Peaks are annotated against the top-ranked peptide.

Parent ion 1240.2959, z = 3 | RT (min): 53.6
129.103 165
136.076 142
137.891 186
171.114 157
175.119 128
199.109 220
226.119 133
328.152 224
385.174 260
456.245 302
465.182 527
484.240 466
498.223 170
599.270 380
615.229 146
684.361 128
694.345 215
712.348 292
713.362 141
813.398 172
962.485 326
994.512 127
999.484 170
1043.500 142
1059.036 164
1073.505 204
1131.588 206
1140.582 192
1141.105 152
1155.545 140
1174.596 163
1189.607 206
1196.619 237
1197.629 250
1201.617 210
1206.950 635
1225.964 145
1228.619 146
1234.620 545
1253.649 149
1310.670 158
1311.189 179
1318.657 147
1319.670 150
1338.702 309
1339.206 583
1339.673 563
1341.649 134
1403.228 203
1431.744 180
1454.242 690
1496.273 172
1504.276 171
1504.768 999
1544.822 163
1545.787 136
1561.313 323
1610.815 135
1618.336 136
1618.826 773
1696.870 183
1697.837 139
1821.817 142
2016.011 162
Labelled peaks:
y1 +R 175.119
y8 962.485
y10 +NI 1189.607
y11 +E 1318.657
y12 +L 1431.744
y13 +L 1544.822
y20^2+ 1196.619
y23^2+ +GNI 1338.702
y24^2+ +E 1403.228
y26^2+ +TT 1504.276
y28^2+ +DL 1618.336
b2 +TP 199.109
b3 +E 328.152
b4 +G 385.174
b5 +V 484.240
b6 +D 599.270
b7 +L 712.348
b8 +T 813.398
b10 +TE 1043.500
b7-H2O 694.345
a2 171.114
a5 456.245
a7 684.361
prec-NH3^3+ 1234.620
internal-PEGVD 498.223
Imm-Y 136.076
y11 13C 1319.670
y23^2+ 13C 1339.206
Plausible peptides:
1. TPEGVDLTTEGNILYENAEKLLENISNAKQQMR (prob. 0.98)
Mods: none | Error: +3.7 ppm | Share of listed intensity explained: 42% | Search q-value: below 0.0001 | Taxon: Methanococcus maripaludis | Precursor neutral mass: 3717.866 Da | Residues whose order the peaks leave open: T1-P2, G11-I13, L14-K20, N24-I25, S26-M32

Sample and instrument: The study covers Nitratidesulfovibrio vulgaris str. Hildenborough and Methanococcus maripaludis S2. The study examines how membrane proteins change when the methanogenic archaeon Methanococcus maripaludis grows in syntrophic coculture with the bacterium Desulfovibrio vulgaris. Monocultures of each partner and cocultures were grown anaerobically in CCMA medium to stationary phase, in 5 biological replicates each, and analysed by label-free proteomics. Sample conditions: treatment: monoculture; material: whole cells; medium: CCMA medium, anaerobic, 37 °C; time: stationary phase. Peptides were produced with trypsin as the protease. Spectra were recorded on Orbitrap Exploris 480 using HCD fragmentation.